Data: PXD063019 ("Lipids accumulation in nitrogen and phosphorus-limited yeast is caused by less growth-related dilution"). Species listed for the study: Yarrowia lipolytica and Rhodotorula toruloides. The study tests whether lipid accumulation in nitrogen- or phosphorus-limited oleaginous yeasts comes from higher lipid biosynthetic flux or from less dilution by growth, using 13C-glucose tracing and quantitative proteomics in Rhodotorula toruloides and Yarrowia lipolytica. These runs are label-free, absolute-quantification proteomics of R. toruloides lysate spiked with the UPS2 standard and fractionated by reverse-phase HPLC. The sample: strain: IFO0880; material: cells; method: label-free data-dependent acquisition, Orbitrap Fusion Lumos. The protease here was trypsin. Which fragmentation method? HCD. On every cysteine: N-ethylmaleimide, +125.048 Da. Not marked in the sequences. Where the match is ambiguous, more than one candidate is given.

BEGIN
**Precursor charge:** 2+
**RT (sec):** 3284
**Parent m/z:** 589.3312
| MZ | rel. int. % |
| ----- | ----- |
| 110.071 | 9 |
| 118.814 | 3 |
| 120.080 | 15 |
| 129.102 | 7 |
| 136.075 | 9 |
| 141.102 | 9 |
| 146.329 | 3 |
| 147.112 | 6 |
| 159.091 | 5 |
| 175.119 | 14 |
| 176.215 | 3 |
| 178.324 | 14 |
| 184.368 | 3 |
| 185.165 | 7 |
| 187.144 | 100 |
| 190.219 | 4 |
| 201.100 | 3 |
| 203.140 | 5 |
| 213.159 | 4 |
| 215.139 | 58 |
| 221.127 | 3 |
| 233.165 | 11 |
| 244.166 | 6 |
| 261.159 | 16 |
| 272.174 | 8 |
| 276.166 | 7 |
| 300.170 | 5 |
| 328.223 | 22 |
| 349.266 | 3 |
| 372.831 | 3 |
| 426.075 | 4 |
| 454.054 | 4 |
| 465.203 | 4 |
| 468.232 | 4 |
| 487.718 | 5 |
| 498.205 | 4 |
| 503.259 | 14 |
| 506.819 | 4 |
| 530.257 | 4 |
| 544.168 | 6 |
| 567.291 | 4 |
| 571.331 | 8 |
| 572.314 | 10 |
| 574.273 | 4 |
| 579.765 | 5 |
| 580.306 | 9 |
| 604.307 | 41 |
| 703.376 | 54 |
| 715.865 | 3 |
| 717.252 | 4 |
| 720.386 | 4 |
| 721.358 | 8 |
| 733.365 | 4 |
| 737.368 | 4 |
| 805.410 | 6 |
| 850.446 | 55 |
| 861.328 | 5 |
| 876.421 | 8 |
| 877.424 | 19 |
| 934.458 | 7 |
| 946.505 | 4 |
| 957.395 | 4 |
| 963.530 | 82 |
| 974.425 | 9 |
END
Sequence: TILFVTGNANK 99%
Mods: none
Error: -2.1 ppm
Explained intensity: 61%
Bond coverage: 7 of 10
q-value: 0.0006
Order not shown by the fragments: T1-I2, G7-A9
Labelled peaks: immonium F (120.080); y1-H2O (129.102); y1 (147.112); a2 (187.144); b2 (215.139); y2 (261.159); b3 (328.223); y5 (503.259); y6 (604.307); y7 (703.376); y8 (850.446); y9-NH3 (946.505); y9 (963.530)